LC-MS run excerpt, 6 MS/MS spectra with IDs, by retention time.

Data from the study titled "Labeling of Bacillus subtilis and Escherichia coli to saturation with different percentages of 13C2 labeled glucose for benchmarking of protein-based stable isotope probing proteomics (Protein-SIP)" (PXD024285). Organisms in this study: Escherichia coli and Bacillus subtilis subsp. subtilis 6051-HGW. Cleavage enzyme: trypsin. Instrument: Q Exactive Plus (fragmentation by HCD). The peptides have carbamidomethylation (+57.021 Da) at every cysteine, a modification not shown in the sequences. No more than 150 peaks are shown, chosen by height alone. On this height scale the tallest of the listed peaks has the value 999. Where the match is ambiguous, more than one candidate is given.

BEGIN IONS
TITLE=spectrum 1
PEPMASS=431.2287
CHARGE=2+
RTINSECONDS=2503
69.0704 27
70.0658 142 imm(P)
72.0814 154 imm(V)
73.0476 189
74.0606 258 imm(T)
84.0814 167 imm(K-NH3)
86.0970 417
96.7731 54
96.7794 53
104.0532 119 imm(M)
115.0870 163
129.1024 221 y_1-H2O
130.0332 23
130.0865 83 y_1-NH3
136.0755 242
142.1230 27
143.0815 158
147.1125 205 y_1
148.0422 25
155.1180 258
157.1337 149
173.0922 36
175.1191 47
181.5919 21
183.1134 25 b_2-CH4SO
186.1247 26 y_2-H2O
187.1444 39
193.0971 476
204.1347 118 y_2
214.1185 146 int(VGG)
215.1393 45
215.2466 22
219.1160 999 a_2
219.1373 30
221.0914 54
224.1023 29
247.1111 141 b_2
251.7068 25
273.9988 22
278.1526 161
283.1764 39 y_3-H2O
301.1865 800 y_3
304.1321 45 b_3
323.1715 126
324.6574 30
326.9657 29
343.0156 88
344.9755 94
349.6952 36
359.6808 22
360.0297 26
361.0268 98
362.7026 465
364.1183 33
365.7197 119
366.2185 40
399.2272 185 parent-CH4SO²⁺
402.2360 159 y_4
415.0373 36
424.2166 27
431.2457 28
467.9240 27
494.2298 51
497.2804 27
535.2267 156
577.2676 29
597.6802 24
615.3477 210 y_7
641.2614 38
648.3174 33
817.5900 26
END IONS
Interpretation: M[Oxidation]VGGVTPGK (0.99)
Mass error: +0.3 ppm
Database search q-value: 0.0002
Species: Escherichia coli

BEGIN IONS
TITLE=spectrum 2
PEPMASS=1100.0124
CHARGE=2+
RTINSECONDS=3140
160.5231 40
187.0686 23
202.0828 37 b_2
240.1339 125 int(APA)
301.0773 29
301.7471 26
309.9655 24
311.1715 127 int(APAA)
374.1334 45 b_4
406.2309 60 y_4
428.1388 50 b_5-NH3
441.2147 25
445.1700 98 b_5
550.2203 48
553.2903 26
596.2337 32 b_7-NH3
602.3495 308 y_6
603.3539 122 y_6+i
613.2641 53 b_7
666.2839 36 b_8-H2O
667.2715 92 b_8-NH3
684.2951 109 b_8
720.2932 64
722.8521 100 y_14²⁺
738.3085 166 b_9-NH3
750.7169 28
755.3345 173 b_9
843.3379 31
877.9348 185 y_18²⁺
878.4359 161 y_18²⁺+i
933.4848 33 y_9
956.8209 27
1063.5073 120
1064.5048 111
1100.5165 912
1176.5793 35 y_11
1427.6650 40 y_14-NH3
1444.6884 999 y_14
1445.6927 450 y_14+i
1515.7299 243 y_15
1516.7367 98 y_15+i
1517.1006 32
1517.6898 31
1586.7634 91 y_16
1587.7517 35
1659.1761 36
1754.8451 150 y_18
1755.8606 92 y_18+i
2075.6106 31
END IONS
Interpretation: NSGDAPAAAPGNNETTEPVGTTK (0.90)
Mass error: +0.7 ppm
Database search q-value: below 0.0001
Species: Escherichia coli

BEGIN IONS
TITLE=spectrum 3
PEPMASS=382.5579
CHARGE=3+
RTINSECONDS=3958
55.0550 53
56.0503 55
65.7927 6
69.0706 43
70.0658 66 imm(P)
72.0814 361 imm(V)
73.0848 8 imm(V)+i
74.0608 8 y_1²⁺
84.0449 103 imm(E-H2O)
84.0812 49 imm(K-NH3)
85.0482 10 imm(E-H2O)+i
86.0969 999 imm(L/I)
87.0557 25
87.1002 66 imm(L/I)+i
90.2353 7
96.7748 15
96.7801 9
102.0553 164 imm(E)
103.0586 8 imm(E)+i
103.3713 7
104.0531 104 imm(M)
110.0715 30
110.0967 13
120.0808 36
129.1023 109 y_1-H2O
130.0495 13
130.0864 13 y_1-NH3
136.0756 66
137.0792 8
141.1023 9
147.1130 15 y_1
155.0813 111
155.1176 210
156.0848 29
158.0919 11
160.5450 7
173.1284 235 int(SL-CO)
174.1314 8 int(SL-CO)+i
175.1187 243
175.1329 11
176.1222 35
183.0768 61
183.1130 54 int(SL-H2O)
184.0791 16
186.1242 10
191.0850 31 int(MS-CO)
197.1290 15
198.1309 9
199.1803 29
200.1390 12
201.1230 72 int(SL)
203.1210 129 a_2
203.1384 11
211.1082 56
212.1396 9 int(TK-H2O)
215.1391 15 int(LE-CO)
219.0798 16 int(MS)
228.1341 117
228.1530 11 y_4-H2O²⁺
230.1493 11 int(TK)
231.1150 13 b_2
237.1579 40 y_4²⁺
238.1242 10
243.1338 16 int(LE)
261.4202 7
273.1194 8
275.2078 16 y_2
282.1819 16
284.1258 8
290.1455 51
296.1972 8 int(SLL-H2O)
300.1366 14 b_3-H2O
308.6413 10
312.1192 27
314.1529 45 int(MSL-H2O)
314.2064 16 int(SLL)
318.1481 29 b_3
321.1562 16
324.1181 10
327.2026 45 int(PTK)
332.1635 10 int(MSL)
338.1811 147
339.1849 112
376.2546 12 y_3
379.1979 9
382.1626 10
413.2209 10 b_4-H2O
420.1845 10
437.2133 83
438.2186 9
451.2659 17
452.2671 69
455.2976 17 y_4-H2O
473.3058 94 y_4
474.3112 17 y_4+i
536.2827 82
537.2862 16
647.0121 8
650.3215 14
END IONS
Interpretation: VMSLLEPTKK (0.99)
Mass error: -0.6 ppm
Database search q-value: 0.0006
Species: Escherichia coli

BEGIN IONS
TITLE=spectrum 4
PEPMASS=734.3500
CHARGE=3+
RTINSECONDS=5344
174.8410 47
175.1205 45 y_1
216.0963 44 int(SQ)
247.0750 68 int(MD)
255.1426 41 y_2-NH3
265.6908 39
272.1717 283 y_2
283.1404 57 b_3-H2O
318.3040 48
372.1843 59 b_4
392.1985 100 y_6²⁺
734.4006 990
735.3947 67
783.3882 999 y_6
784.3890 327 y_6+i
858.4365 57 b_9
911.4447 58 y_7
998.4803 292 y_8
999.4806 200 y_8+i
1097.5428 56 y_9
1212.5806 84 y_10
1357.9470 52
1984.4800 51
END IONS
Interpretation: ATQATLSNAMDVSQPNNWPR (0.90)
Mass error: -2.2 ppm
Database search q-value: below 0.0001
Species: Escherichia coli

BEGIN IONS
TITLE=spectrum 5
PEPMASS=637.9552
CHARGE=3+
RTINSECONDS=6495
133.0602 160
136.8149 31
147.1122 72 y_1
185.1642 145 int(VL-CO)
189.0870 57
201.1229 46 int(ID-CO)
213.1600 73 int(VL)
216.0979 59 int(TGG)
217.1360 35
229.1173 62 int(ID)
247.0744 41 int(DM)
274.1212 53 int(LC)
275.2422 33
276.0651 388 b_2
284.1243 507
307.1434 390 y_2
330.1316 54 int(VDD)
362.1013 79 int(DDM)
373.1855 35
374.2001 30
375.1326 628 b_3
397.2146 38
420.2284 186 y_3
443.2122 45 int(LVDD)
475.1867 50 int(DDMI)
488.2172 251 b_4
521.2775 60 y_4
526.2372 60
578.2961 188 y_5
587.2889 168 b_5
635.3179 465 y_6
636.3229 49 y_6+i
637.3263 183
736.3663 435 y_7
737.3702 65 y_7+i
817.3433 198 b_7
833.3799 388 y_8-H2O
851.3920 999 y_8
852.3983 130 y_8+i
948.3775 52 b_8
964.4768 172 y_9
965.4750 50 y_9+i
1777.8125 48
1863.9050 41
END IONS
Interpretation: DCVLVDDMIDTGGTLCK (0.99)
Mass error: +0.7 ppm
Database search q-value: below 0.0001
Species: Escherichia coli

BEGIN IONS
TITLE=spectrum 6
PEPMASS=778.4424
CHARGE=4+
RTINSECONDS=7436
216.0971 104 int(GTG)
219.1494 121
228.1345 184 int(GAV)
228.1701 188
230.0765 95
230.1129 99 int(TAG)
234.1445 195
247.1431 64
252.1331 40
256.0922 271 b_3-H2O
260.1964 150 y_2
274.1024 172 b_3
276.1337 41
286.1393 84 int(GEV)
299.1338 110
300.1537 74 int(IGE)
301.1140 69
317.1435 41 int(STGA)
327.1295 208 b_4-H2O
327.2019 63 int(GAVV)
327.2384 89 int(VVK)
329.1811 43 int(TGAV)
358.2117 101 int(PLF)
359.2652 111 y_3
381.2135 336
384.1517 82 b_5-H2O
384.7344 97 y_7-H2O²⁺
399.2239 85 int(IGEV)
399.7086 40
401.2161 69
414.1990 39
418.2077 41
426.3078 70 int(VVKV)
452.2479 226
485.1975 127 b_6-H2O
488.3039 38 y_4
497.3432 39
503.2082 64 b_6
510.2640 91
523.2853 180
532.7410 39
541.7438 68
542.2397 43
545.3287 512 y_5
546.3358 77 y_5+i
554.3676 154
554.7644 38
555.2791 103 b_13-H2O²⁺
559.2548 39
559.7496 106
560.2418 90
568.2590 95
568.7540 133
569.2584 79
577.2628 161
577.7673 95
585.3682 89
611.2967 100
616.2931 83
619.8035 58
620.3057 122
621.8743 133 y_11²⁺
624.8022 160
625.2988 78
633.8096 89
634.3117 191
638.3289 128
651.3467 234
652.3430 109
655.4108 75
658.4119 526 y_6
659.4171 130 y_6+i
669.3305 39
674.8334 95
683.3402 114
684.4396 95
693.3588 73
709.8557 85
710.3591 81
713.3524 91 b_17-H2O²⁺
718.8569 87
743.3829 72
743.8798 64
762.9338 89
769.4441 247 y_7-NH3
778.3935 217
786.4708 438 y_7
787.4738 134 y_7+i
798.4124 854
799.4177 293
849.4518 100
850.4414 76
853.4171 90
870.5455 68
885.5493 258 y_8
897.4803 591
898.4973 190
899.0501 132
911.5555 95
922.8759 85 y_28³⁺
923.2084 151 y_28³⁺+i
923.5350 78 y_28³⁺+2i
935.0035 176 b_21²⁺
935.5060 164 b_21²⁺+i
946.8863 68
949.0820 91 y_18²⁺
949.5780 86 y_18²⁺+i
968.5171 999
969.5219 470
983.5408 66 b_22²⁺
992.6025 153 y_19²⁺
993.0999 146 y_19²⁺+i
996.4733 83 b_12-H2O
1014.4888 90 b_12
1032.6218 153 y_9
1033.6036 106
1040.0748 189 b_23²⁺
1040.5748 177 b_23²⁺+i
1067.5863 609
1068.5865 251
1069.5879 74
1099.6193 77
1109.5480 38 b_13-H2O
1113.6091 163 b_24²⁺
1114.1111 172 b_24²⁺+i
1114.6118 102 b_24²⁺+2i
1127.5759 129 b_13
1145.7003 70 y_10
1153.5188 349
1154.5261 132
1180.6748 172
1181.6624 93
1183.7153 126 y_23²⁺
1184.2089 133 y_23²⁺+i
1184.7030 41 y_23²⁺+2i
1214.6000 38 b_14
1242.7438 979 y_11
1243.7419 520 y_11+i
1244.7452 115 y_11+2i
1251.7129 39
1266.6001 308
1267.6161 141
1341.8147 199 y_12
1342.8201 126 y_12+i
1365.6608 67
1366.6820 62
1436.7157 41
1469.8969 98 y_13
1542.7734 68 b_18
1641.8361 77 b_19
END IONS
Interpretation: GDTAGTGGKPATLSTGAVVKVPLFVQIGEVIK (0.99)
Mass error: +0.6 ppm
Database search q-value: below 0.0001
Species: Escherichia coli
Likely co-fragmented peptide: GHTLTQSQNDALVAVFQAAFSK, 3+, precursor 778.40. Ions: y_2 234.1445, y_3 381.2135, y_4 452.2479, b_5 510.2640, y_5 523.2853, b_6 638.3289, y_6 651.3467, y_7 798.4124, b_8 853.4171, y_8 897.4803, y_9 968.5171, y_10 1067.5863, b_11 1153.5188, y_11 1180.6748, y_12 1251.7129, b_12 1266.6001, b_14 1436.7157